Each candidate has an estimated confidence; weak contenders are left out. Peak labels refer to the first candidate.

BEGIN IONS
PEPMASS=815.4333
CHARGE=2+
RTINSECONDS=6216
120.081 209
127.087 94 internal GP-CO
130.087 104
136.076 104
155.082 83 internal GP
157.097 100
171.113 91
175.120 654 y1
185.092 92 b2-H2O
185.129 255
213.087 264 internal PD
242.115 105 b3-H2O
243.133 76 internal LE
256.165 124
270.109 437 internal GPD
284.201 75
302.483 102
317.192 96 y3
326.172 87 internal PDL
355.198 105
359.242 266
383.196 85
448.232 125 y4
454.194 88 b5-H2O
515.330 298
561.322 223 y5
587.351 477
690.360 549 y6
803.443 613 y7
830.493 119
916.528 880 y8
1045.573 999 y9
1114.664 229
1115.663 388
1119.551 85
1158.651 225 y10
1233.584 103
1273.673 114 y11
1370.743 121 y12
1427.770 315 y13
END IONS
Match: TTGPDLELIELMAAR
Reliability: very high
Runners-up: none found
Modifications: none | Elemental formula: C70H120N18O24S | Theoretical neutral mass: 1628.8444 Da | Share of listed intensity explained: 65% | Cleavages seen: 12 of 14 | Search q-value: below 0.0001 | Order taken from the database: none

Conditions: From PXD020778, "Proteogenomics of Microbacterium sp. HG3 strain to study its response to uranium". Taxonomy: Microbacterium sp. Proteins were separated by SDS-PAGE, gel bands were excised and digested with trypsin, and peptides were analysed by nanoLC-MS/MS with a 180-min gradient on a Q Exactive HF. Conditions of this sample: strain: HG3. Protease used: trypsin. The peptides were measured on Q Exactive HF.